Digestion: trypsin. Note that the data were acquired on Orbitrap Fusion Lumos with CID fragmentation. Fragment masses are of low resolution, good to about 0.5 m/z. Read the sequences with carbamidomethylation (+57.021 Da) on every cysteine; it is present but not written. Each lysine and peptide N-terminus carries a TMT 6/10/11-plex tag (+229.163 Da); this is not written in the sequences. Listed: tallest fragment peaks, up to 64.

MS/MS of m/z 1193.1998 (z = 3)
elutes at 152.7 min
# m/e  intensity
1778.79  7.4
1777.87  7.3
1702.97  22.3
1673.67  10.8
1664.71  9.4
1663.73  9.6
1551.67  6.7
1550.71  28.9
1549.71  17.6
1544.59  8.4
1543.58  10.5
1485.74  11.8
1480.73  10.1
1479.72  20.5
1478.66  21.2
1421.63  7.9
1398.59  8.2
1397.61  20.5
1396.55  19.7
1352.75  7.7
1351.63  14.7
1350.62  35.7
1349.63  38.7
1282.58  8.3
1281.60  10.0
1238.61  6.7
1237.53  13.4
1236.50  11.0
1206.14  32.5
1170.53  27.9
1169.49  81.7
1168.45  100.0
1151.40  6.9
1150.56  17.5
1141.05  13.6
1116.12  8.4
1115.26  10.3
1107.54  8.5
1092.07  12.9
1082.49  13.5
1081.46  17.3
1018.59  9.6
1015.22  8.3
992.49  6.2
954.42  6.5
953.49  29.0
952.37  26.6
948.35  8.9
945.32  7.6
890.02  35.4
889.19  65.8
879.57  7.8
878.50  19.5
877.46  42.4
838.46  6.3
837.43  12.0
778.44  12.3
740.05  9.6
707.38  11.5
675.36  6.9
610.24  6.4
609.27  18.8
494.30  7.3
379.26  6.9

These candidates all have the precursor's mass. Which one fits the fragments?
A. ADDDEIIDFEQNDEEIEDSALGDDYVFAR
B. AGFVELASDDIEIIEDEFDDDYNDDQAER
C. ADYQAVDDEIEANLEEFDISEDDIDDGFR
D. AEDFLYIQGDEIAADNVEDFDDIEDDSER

Answer: C (ADYQAVDDEIEANLEEFDISEDDIDDGFR). A count of matched b and y ions gives 1 for A, 2 for B, 22 for C and 1 for D.

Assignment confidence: 99%
Labelled peaks:
ion	m/z
y3	379.26
y4	494.30
y5	609.27
y5 13C	610.24
b10^2	675.36
b4	707.38
b11^2	740.05
b5	778.44
y7	837.43
y7 13C	838.46
b6	877.46
b6 13C	878.50
b14^2	889.19
y8	952.37
b15^2	953.49
b7	992.49
y17^2	1015.22
y9	1081.46
y9 13C	1082.49
b8	1107.54
y19^2	1115.26
y10	1168.45
y10 13C	1169.49
b9	1236.50
y11	1281.60
y11 13C	1282.58
b10	1349.63
b10 13C	1350.62
y12	1396.55
y12 13C	1397.61
b11	1478.66
b11 13C	1479.72
y13	1543.58
y13 13C	1544.59
b12	1549.71
b13	1663.73
b13 13C	1664.71